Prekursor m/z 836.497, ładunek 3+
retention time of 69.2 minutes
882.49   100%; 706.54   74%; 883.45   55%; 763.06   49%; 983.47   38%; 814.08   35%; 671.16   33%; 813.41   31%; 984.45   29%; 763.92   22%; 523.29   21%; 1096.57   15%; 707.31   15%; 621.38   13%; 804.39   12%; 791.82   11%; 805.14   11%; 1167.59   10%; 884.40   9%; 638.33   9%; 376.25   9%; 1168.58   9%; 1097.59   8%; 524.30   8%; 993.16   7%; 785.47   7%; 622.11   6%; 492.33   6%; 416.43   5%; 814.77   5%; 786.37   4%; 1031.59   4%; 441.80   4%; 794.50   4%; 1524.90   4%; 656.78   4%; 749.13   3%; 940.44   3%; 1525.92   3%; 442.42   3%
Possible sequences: {"[TMT6plex]-DK[TMT6plex]EISPLVAITPFDFK[TMT6plex]": "very high, 99%"}
Modified residues: a TMT 6/10/11-plex tag on the N-terminus, a TMT 6/10/11-plex tag on K2 and a TMT 6/10/11-plex tag on K16
Calculated mass: 2506.4655 Da
Cleavages seen: 10 of 15
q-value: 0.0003
Taxon: Homo sapiens
Neutral mass: 2506.469 Da
Residues the ladder does not order: D1-E3, I4-S5, P6-V8
Interpreted peaks:
882.49   100% (y5); 706.54   74% (b9 2+); 883.45   55% (y5 isotope); 763.06   49% (b10 2+); 983.47   38% (y6); 814.08   35% (none); 671.16   33% (b8 2+); 813.41   31% (b11 2+ or b3-H2O); 984.45   29% (y6 isotope); 763.92   22% (none); 523.29   21% (y2); 1096.57   15% (y7); 707.31   15% (none); 621.38   13% (b7 2+ or y3-NH3); 804.39   12% (b11-H2O 2+); 791.82   11% (none); 805.14   11% (none); 1167.59   10% (y8); 884.40   9% (none); 638.33   9% (y3); 376.25   9% (y1); 1168.58   9% (y8 isotope); 1097.59   8% (y7 isotope); 524.30   8% (y2 isotope); 993.16   7% (b14 2+); 785.47   7% (y4); 622.11   6% (none); 492.33   6% (y6 2+); 416.43   5% (b3 2+); 814.77   5% (none); 786.37   4% (none); 1031.59   4% (b5); 441.80   4% (y5 2+); 794.50   4% (none); 1524.90   4% (b10); 656.78   4% (none); 749.13   3% (none); 940.44   3% (none); 1525.92   3% (b10 isotope); 442.42   3% (none)

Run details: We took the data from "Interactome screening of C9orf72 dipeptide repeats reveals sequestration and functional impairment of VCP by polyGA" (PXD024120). In terms of species, the sample is from Homo sapiens. Sample conditions: strain: HEK293T; material: cells; extract: streptavidin pull-down of biotinylated proteins; mixed conditions: BioID2 alone, BioID2-polyGP, -polyGA, -polyPA, -polyGR, -polyPR, pools. Digest: trypsin. The instrument in this experiment was Orbitrap Fusion Lumos; ions were fragmented by CID. Fragment tolerance: 0.5 m/z.